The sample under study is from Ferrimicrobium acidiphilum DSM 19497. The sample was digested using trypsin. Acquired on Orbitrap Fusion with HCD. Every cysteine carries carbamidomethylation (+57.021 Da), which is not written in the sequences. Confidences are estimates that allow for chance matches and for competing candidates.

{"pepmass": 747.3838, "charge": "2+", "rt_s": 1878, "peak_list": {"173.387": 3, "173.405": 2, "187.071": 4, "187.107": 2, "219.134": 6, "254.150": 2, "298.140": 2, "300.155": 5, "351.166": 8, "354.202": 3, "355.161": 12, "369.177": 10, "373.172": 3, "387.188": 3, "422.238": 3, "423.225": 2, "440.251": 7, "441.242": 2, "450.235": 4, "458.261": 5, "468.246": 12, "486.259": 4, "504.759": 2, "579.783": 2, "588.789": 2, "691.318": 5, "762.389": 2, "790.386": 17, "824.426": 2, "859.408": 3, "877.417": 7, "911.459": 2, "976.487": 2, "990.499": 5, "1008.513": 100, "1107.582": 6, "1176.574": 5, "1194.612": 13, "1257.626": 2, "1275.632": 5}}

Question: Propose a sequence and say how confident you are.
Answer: EGISVPSGHSGPAVSL
Estimated confidence: secure, 99%

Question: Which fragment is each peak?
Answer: 1008.513 y11+; 1194.612 y13+; 468.246 b5-H2O+; 369.177 b4-H2O+; 1107.582 y12+; 219.134 y2+; 990.499 y11-H2O+; 458.261 a5+; 1176.574 b13+; 1275.632 b14+; 300.155 b3+; 187.071 b2+; 486.259 b5+; 387.188 b4+; 504.759 y11++; 579.783 b13-H2O++; 187.107 internal SV; 1257.626 b14-H2O+; 911.459 y10+; 588.789 b13++; 824.426 y9+

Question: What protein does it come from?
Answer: Uncharacterized protein (FEAC_24340, A0A0D8FRA0), residues 111 to 126.